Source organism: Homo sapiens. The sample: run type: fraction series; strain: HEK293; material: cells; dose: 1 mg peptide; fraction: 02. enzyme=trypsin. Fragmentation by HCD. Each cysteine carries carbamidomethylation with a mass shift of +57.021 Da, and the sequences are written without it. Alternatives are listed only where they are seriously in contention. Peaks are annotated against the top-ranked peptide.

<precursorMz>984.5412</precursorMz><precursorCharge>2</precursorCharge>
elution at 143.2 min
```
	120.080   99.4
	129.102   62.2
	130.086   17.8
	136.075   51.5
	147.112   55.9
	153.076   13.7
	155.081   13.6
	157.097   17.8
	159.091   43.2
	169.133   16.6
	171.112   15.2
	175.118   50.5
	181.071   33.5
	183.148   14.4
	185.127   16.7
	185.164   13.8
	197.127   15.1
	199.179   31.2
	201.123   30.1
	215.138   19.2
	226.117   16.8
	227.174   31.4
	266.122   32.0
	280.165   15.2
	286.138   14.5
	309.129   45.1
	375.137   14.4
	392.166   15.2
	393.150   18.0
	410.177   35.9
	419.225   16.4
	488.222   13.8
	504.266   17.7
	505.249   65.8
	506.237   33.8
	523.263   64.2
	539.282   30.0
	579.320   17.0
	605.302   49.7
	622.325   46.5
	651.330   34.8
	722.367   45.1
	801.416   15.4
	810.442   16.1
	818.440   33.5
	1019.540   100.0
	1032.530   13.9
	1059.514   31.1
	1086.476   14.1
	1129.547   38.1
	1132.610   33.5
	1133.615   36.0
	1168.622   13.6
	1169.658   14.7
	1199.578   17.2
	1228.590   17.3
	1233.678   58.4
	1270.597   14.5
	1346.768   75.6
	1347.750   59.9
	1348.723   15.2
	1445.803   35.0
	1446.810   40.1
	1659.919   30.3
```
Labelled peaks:
1019.540 → y9
120.080 → immonium F
1346.768 → y12
505.249 → b4-H2O
523.263 → b4
129.102 → y1-H2O
1233.678 → y11
147.112 → y1
605.302 → b5-NH3
622.325 → b5
309.129 → b2
722.367 → y6
1446.810 → b13-H2O
1133.615 → y10+i
410.177 → b3
1445.803 → y13
651.330 → y5
506.237 → b4-NH3
181.071 → b1
818.440 → b7-H2O
1132.610 → y10
201.123 → int(TV)
215.138 → int(TL)
393.150 → b3-NH3
130.086 → y1-NH3
504.266 → y4
419.225 → int(TVAF)
392.166 → b3-H2O
171.112 → int(VA)
197.127 → int(TL-H2O)
153.076 → a1
What it could be: {"[Carbamyl]-HQTLVLTLPTVAFLEDK": "firm, 99%"}
Mods: carbamylation on the N-terminus
Molecular formula: C90H146N22O27
Monoisotopic mass: 1967.0728 Da
Error: -2.5 ppm
Intensity explained: 62%
Bond coverage: 12 of 16
Residues whose order the peaks leave open: P9-V11, L14-D16